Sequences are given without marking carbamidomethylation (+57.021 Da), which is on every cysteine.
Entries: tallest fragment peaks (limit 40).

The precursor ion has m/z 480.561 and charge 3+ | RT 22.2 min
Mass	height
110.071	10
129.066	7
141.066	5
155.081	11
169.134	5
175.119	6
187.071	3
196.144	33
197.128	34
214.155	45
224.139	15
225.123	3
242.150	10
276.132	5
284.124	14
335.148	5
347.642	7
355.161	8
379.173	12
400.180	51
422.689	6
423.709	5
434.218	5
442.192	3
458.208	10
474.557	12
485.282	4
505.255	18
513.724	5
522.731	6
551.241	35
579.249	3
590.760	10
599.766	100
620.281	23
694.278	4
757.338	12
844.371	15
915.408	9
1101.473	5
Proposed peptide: QLPGEASHDAVCR
Reliability: almost certain
Modifications: only the fixed ones
Elemental formula: C58H94N20O21S
Backbone bonds with an ion: 11 of 12
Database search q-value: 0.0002
Species: Toxoplasma gondii
Observed mass: 1438.661 Da
Ions assigned: 175.119 (y1), 335.148 (y2), 434.218 (y3), 505.255 (y4), 620.281 (y5), 757.338 (y6), 379.173 (y6^2), 844.371 (y7), 422.689 (y7^2), 915.408 (y8), 458.208 (y8^2), 522.731 (y9^2), 1101.473 (y10), 551.241 (y10^2), 599.766 (y11^2), 400.180 (y11^3), 242.150 (b2), 513.724 (y9-18^2), 590.760 (y11-18^2), 224.139 (b2-18), 225.123 (b2-17), 214.155 (a2), 474.557 (p-18^3), 155.081 (internal PG), 187.071 (internal GE), 284.124 (internal PGE), 355.161 (internal PGEA), 442.192 (internal PGEAS), 579.249 (internal PGEASH), 110.071 (Imm-H)

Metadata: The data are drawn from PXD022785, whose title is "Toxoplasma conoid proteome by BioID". The sample was sourced from Toxoplasma gondii RH. Proteins were digested with trypsin. Source instrument: Q Exactive.